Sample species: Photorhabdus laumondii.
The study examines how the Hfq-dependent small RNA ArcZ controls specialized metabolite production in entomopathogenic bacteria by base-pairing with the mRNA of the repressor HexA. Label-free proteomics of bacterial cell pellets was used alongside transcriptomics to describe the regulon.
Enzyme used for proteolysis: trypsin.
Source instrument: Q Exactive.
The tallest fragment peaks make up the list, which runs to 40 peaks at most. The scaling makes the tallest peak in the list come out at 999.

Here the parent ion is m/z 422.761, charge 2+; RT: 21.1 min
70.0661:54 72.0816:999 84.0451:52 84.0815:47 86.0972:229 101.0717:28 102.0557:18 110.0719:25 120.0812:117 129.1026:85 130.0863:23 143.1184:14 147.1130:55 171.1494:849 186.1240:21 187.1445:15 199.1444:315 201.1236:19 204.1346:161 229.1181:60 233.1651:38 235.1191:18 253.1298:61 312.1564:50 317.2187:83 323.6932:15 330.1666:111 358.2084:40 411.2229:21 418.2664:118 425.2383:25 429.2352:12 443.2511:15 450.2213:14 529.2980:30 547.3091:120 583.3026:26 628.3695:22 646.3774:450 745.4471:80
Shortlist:
1) VVVETIGK (99%)
Modified residues: none
Elemental formula: C38H69N9O12
Intensity explained: 89%
Bonds covered: 7 of 7
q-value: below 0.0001
Source protein: DUF2884 family protein (GPY51_13930, A0A6L9JPB3)
Stretches of unproven order: none
Fragment assignments:
mz,ion
72.08,imm(V)
84.05,imm(E-H2O)
84.08,imm(K-NH3)
86.10,imm(L/I)
102.06,imm(E)
129.10,y1-H2O
130.09,y1-NH3
147.11,y1
171.15,a2
186.12,y2-H2O
199.14,b2
201.12,y4-NH3++
204.13,y2
229.12,int VE
312.16,int VET-H2O
317.22,y3
323.69,y6++
330.17,int VET
418.27,y4
429.24,int VVET
443.25,int VETI
529.30,y5-H2O
547.31,y5
628.37,y6-H2O
646.38,y6
745.45,y7